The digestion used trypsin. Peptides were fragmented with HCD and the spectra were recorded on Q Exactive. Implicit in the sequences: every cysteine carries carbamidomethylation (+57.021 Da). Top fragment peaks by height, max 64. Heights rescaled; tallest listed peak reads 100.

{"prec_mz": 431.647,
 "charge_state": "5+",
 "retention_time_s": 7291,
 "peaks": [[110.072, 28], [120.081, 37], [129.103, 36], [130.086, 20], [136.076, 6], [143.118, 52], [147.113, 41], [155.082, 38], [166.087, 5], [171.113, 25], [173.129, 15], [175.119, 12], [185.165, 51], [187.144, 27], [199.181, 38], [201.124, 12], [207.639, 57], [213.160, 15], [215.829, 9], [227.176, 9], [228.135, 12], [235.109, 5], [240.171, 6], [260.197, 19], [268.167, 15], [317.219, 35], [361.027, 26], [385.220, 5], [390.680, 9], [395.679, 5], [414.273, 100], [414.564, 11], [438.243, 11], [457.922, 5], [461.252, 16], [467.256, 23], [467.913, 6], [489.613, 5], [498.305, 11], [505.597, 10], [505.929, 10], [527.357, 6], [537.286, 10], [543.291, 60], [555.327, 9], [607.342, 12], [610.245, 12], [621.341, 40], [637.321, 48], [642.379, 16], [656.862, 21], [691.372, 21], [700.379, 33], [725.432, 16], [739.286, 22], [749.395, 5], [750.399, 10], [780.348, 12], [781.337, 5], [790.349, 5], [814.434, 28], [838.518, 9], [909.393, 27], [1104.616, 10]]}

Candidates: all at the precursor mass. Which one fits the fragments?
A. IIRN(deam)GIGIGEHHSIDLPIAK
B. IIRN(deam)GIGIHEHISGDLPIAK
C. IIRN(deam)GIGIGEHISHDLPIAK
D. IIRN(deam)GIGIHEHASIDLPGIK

Candidate D. Compare the matched b and y ions: 6 for A, 9 for B, 6 for C and 21 for D.

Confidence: 98%
Ion assignments:
414.27	y4
543.29	b15(3+)
207.64	y4(2+)
143.12	int. GI-CO
147.11	y1
621.34	b11(2+)
199.18	a2
155.08	int. PG
129.10	y1-H2O
317.22	y3
700.38	b13(2+)
110.07	imm. H
814.43	b15(2+)
171.11	int. GI
467.26	b13(3+)
691.37	b13-H2O(2+)
656.86	b12(2+)
130.09	y1-NH3
260.20	y2
642.38	y6
725.43	b7
268.17	int. LPG
173.13	int. SI-CO
228.14	int. GIG
201.12	int. SI
498.31	b4
438.24	b12(3+)
414.56	b11(3+)
1104.62	b10
227.18	b2
555.33	b5
838.52	b8
527.36	y5
385.22	int. IRN(deam)